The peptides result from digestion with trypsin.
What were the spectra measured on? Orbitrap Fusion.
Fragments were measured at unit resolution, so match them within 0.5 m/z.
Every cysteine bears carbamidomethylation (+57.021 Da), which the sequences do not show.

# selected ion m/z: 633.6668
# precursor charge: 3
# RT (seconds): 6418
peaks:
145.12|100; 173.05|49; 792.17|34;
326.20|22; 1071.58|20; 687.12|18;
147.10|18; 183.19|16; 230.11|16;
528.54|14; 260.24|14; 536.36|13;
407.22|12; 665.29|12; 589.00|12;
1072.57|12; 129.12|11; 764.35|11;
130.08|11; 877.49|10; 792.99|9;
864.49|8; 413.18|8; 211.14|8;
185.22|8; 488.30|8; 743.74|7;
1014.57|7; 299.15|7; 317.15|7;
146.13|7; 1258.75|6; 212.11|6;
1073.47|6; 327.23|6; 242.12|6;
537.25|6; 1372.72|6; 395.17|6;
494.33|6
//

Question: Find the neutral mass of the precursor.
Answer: The neutral mass is 1897.979 Da, from (m/z − 1.00728) × 3.

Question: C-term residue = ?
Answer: Residue: lysine (K).

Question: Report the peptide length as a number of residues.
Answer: It has 18 residues.

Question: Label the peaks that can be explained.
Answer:
* 145.12 = a2+
* 173.05 = b2+
* 792.17 = y14++
* 1071.58 = y9+
* 687.12 = y12++
* 147.10 = y1+
* 230.11 = b3+
* 528.54 = y14+++
* 260.24 = y2+
* 536.36 = y4+ or y9++
* 407.22 = y3+
* 665.29 = y5+
* 1072.57 = y9+ isotope
* 129.12 = y1-H2O+
* 764.35 = y6+
* 877.49 = y7+
* 743.74 = y13++
* 1014.57 = y8+
* 299.15 = b4-H2O+
* 317.15 = b4+
* 242.12 = y2-H2O+
* 1372.72 = y12+

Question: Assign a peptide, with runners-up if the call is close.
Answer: TAGSPLDSVGHLVEEFLK
Posterior probability: 0.99

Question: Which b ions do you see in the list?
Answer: b2, b3 and b4.

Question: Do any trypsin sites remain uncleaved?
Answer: Missed sites: 0.